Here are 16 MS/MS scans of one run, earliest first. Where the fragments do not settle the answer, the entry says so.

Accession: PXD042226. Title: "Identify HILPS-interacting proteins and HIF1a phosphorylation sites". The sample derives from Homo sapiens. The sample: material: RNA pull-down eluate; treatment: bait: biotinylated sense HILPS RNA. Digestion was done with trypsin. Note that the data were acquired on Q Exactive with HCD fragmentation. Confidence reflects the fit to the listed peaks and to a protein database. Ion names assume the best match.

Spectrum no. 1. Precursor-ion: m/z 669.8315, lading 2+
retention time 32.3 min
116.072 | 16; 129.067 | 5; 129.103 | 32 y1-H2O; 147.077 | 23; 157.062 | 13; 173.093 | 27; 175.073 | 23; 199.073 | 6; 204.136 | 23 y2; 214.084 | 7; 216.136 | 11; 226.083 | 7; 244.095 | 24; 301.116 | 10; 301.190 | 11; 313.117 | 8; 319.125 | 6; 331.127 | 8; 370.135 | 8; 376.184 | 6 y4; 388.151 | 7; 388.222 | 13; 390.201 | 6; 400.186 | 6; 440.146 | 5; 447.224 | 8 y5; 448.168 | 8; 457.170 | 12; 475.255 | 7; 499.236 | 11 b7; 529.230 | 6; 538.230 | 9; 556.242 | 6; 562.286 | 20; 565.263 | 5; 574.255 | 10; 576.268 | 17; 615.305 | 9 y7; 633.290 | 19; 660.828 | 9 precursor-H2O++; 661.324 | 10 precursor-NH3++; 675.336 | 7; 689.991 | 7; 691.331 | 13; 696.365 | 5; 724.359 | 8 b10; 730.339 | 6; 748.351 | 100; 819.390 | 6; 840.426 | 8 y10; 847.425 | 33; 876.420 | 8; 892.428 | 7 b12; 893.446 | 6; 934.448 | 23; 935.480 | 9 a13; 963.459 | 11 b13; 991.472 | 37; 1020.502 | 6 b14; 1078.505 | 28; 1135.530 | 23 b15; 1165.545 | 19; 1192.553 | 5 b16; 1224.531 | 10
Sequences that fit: {"GGGGGGRPGAPAAGDGK": "90%"}
Calculated monoisotopic mass: 1337.6436 Da | Measured neutral mass: 1337.648 Da

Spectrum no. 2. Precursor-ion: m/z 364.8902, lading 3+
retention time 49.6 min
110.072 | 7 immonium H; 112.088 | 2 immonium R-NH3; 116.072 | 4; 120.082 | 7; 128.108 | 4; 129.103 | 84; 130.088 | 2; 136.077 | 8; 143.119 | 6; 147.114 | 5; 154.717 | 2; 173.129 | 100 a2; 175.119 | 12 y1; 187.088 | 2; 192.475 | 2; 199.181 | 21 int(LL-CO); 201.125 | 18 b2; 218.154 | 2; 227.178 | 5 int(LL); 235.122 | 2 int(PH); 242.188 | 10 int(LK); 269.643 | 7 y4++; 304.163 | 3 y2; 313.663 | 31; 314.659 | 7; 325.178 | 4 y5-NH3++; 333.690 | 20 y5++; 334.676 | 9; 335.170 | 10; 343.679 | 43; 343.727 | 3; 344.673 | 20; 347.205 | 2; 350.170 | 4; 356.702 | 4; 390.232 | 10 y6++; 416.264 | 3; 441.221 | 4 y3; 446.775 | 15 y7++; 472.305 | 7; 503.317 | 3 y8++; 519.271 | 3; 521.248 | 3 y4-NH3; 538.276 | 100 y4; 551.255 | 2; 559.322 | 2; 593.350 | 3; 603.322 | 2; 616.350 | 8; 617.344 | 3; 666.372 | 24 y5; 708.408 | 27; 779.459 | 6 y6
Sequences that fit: {"SLLLKPHQ[+0.9840]R": "99%"}
Calculated monoisotopic mass: 1091.6451 Da | Measured neutral mass: 1091.649 Da

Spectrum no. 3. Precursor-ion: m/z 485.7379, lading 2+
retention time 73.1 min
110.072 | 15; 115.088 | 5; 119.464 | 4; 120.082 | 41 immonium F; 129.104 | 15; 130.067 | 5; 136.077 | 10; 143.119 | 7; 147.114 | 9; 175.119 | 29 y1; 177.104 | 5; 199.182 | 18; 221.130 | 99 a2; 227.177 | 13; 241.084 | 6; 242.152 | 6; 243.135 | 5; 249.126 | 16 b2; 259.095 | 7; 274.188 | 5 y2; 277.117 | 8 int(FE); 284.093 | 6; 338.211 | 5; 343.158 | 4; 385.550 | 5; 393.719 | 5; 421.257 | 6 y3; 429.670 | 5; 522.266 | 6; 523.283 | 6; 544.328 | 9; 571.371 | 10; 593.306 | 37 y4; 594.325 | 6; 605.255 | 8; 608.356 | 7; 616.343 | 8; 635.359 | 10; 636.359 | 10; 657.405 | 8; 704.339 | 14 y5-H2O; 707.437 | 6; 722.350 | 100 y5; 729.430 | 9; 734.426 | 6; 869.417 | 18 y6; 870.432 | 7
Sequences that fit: {"TFED[+57.0215]FVR": "75%"}
Measured neutral mass: 969.461 Da

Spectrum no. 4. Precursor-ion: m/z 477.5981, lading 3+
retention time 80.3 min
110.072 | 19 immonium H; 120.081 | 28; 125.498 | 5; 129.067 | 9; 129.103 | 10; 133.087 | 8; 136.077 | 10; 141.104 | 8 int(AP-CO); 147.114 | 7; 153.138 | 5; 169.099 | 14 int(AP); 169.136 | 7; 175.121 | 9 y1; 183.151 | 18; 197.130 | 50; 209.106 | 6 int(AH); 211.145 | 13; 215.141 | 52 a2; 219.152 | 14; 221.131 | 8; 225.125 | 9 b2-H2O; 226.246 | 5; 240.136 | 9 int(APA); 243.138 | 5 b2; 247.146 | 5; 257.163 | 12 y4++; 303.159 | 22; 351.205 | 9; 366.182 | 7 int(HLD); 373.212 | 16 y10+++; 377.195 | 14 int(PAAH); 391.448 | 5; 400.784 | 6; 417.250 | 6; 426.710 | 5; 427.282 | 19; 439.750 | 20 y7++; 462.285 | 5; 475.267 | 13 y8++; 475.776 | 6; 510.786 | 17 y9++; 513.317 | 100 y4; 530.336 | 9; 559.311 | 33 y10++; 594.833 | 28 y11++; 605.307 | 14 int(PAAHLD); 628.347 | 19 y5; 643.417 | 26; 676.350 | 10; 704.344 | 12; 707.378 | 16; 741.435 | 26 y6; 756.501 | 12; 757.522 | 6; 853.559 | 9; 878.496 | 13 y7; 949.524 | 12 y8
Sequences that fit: {"EIAPAAHLDPQLR": "99%"}
Calculated monoisotopic mass: 1429.7678 Da | Measured neutral mass: 1429.772 Da

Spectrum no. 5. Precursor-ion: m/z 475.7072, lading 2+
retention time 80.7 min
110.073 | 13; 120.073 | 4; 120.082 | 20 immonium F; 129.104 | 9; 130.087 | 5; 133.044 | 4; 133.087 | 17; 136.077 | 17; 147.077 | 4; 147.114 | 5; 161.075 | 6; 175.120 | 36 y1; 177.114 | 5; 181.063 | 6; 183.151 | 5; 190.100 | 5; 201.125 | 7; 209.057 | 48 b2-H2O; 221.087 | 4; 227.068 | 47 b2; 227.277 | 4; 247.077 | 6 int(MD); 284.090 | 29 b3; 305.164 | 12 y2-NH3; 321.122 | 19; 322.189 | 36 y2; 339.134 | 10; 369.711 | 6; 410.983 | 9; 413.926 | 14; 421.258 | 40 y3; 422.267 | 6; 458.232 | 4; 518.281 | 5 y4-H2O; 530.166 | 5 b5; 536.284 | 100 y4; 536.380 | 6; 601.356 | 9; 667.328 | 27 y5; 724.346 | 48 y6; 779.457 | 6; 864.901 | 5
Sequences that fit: {"EN[-17.0265]GMDVFR": "75%"}
Measured neutral mass: 949.400 Da

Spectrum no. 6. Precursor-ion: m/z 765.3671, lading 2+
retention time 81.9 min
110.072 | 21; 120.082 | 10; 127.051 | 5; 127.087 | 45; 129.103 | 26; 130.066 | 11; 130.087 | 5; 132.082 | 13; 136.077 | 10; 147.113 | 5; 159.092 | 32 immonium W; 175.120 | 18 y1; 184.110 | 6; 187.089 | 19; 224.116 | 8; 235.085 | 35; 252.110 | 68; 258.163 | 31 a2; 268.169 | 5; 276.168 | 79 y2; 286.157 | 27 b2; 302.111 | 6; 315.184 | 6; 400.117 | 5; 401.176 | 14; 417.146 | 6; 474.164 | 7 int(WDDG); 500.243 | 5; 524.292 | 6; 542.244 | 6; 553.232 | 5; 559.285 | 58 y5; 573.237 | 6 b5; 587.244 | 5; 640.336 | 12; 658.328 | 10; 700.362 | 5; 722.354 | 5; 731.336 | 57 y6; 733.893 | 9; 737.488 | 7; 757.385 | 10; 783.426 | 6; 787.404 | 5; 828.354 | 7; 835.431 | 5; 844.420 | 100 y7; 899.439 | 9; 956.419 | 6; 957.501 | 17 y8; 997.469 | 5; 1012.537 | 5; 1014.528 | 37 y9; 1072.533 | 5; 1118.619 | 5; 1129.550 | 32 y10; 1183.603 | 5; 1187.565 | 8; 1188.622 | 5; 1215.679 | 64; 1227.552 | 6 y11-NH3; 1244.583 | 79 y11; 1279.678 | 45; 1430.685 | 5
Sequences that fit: {"VWDDGIID[+57.0215]PADTR": "75%"}
Measured neutral mass: 1528.720 Da

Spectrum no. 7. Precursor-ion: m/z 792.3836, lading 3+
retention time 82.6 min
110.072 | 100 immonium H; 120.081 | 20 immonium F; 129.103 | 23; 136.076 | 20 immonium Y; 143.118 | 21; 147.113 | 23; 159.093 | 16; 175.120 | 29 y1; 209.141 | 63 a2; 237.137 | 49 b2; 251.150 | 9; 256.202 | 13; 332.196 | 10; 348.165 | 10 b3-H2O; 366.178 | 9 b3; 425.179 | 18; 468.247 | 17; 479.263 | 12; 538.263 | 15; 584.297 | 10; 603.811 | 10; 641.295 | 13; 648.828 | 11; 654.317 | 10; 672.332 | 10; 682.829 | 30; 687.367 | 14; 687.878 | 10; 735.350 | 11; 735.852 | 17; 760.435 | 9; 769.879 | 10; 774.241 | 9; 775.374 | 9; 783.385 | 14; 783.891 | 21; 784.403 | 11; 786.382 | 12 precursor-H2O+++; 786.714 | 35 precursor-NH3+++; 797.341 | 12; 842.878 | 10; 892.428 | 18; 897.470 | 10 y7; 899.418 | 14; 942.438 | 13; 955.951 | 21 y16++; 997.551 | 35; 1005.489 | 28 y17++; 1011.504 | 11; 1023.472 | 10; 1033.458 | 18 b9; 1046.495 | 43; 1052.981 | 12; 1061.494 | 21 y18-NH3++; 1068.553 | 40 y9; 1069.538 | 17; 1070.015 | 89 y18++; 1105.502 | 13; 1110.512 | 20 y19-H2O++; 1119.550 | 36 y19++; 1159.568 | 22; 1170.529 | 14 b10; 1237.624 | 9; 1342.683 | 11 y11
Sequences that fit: {"HVEVQVFGDHHGNAVYLFER, carrying a sodium ion in place of a proton (+21.982 Da) at an undetermined site": "40%"}
Measured neutral mass: 2374.129 Da

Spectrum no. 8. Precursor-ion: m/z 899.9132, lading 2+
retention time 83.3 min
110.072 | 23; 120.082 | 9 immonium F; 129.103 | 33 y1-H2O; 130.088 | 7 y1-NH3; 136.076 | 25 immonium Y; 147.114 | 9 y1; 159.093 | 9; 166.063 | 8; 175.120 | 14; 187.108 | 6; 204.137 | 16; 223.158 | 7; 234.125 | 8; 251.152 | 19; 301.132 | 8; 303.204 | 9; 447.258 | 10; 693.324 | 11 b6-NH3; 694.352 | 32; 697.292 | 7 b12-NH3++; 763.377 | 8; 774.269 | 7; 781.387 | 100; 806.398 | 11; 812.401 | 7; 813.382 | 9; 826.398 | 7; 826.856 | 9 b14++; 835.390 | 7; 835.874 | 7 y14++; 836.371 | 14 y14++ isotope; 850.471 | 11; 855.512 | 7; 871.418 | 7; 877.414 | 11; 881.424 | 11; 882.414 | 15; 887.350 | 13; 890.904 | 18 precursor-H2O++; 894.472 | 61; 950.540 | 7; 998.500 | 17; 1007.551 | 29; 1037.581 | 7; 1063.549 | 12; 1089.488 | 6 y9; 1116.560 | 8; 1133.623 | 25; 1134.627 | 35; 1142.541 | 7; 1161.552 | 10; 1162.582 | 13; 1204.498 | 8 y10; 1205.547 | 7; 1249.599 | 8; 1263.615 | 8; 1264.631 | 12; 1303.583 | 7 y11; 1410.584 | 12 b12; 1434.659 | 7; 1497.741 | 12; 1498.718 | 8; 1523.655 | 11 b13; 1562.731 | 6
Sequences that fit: {"KFGYVDFESAEDLEK with a sodium ion in place of a proton (+21.982 Da) (unlocalised)": "75%"}
Measured neutral mass: 1797.812 Da

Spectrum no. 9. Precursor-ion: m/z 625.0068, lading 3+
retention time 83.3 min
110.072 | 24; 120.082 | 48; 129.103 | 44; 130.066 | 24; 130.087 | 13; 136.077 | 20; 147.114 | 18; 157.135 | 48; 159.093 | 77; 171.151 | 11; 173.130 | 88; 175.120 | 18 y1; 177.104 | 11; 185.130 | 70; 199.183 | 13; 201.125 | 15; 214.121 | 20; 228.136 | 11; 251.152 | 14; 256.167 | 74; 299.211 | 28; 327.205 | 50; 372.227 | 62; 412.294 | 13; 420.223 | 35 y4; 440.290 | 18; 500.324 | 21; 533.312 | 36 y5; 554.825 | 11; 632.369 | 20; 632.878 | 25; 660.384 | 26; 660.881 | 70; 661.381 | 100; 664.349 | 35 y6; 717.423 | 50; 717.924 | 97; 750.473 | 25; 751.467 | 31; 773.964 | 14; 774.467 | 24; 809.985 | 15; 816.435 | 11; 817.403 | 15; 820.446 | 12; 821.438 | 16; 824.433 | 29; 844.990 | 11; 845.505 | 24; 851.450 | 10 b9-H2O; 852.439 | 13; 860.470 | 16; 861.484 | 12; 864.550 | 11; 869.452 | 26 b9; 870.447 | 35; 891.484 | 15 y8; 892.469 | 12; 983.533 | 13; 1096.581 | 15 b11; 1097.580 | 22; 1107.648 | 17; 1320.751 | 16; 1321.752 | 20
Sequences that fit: {"Q[+0.9840]ISRPSAAGINLMIGSTR": "25%", "QISRPSAAGIN[+0.9840]LMIGSTR": "10%"}
Positional isomers that this scan does not fully resolve.
Measured neutral mass: 1871.999 Da

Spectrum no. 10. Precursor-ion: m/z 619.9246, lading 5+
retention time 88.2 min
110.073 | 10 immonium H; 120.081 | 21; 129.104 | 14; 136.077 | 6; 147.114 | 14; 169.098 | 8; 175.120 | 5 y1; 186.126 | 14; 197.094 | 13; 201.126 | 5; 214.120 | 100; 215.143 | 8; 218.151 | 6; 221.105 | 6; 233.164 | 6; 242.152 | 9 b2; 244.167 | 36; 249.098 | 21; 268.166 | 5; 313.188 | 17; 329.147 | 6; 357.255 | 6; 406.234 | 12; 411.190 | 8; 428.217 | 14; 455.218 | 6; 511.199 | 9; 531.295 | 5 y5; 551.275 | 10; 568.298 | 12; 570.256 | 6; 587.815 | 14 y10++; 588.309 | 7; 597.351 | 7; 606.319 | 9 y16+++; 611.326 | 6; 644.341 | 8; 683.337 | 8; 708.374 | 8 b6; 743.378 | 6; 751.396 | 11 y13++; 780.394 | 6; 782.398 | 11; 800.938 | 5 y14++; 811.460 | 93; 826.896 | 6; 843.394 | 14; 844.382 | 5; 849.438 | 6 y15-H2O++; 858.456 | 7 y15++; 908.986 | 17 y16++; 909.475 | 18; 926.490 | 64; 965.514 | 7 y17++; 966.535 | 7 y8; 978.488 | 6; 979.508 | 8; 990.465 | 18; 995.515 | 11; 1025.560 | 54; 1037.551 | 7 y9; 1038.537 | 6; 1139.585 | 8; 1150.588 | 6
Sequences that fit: {"LQVEHTVTEEITDVDLVHAQIH[+57.0215]VAEGR": "25%", "LQVEHTVTEEITDVDLVHAQIHVAE[+57.0215]GR": "10%"}
Positional isomers that this scan does not fully resolve.
Measured neutral mass: 3094.587 Da

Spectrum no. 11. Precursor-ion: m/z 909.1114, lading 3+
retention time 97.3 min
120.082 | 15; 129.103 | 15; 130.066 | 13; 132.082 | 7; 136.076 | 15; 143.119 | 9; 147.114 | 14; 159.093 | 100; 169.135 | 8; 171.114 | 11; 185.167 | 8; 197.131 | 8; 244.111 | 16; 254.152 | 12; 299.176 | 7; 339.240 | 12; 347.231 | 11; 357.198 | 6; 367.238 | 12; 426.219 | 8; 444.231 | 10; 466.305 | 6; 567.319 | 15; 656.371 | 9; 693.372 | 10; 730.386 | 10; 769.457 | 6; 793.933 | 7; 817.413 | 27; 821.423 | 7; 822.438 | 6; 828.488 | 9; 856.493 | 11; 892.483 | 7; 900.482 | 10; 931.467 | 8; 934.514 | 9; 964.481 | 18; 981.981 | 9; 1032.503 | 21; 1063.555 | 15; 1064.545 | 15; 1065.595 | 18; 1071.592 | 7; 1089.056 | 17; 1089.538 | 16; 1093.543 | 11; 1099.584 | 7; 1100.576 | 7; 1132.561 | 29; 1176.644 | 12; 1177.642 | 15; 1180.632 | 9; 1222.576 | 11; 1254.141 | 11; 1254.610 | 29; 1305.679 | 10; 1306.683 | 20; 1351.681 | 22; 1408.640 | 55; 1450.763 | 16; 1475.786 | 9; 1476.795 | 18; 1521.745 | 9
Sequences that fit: unidentified
Measured neutral mass: 2724.312 Da

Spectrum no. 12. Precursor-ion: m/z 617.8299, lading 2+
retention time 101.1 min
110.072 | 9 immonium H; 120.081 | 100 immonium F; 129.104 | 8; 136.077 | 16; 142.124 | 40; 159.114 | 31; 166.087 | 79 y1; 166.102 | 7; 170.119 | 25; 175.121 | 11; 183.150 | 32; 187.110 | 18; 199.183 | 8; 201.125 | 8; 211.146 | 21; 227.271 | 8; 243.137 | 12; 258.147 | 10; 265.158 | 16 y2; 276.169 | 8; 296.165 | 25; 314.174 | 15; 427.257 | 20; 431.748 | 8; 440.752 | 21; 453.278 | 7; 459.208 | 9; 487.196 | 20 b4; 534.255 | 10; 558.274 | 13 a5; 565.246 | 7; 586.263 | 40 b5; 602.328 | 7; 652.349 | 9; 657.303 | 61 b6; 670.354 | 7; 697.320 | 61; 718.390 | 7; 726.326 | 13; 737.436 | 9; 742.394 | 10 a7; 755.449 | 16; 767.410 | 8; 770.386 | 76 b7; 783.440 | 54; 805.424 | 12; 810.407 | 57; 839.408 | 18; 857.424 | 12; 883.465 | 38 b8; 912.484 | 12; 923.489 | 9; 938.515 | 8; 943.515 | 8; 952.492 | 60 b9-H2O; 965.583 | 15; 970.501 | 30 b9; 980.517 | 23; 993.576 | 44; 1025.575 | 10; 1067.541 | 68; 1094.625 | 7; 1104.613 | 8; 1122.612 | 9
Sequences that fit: {"FSDHVALLSVF": "99%"}
Calculated monoisotopic mass: 1233.6394 Da | Measured neutral mass: 1233.645 Da

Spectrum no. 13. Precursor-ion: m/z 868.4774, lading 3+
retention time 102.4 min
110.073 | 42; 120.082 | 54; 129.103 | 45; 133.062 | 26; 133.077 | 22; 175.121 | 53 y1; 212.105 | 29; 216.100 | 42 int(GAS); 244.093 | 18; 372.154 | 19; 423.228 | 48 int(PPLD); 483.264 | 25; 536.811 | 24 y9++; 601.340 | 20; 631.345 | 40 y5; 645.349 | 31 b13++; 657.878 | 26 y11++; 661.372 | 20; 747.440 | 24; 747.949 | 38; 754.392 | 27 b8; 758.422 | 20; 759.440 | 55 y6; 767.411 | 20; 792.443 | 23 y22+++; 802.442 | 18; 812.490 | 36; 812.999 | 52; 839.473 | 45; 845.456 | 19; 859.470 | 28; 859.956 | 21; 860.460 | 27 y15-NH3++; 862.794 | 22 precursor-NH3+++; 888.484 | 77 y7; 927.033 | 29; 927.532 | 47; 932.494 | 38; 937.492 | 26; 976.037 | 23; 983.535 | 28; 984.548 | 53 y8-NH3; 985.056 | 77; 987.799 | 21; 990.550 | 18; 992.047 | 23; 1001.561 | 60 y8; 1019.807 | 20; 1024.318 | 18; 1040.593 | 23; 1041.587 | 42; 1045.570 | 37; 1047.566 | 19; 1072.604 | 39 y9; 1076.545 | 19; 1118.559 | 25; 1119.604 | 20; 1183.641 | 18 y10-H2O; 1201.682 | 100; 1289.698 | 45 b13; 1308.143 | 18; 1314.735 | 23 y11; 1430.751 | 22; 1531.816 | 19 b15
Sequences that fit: {"VEGRPGASLPPLDLQ[+0.9840]ALEKELVDR": "85%"}
Calculated monoisotopic mass: 2602.3966 Da | Measured neutral mass: 2602.410 Da

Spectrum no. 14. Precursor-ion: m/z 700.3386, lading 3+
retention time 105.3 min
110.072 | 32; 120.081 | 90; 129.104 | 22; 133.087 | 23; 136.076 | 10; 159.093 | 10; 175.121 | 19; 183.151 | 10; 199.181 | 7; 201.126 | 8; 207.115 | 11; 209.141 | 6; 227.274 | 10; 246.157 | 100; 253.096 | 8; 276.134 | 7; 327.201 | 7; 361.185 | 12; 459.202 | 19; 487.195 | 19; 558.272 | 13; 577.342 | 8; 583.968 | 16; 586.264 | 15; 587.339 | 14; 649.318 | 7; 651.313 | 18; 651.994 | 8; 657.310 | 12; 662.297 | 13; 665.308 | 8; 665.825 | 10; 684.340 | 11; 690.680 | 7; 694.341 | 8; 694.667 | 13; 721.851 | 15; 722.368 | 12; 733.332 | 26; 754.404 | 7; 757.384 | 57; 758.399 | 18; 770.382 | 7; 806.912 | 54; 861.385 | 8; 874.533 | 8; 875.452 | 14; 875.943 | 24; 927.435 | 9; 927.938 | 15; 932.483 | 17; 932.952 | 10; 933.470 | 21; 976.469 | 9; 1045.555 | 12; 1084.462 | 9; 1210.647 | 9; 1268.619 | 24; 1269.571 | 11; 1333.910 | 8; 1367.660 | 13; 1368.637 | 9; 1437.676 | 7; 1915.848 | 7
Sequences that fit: none found
Measured neutral mass: 2097.994 Da

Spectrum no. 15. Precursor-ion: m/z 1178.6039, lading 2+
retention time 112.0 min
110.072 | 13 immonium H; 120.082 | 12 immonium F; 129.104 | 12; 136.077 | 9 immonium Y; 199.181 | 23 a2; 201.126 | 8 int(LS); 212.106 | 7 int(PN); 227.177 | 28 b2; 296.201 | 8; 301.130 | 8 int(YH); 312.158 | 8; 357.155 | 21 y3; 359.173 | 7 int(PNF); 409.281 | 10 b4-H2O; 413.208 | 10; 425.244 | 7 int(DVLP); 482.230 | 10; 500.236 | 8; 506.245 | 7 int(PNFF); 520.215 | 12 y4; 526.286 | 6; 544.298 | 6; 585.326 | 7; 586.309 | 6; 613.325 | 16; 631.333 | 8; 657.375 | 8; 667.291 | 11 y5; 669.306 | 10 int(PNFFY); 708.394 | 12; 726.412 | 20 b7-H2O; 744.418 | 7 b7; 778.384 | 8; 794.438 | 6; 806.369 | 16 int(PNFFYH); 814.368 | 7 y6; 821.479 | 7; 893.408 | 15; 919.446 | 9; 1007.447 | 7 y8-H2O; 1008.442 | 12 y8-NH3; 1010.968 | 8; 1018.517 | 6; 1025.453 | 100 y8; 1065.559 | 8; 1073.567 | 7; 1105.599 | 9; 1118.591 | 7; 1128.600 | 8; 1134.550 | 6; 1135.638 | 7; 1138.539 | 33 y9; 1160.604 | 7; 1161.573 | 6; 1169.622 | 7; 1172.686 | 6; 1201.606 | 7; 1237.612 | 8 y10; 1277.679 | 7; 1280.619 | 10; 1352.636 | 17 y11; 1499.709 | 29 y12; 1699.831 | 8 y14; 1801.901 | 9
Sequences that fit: {"LILSETSIFDVLPNFFYHSN": "99%"}
Calculated monoisotopic mass: 2355.1787 Da | Measured neutral mass: 2355.193 Da

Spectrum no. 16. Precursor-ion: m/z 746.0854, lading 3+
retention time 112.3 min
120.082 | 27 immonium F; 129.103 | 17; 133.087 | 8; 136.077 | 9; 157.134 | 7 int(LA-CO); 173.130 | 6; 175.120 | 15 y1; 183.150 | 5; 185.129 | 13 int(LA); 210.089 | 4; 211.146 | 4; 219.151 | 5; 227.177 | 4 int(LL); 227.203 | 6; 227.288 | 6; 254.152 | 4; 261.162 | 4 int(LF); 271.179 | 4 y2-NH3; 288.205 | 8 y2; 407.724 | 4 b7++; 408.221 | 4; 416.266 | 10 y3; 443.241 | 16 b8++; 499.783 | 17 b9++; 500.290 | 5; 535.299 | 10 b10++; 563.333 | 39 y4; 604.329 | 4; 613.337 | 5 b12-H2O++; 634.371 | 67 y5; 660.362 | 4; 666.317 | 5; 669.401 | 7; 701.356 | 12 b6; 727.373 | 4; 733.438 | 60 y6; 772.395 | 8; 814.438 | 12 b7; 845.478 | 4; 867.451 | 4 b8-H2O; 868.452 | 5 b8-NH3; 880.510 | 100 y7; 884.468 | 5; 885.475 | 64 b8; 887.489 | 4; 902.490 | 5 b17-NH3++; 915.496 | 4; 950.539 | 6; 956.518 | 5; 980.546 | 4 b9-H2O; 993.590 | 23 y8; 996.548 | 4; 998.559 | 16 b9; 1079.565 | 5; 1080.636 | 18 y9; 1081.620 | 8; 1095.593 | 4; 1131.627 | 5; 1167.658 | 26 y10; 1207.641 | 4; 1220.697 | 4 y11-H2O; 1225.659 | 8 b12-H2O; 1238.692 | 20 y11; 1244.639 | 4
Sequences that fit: {"SEKNQ[+0.9840]LLAIASSLFVAFQLR": "50%", "SEKN[+0.9840]QLLAIASSLFVAFQLR": "45%"}
Positional isomers that this scan does not fully resolve.
Measured neutral mass: 2235.234 Da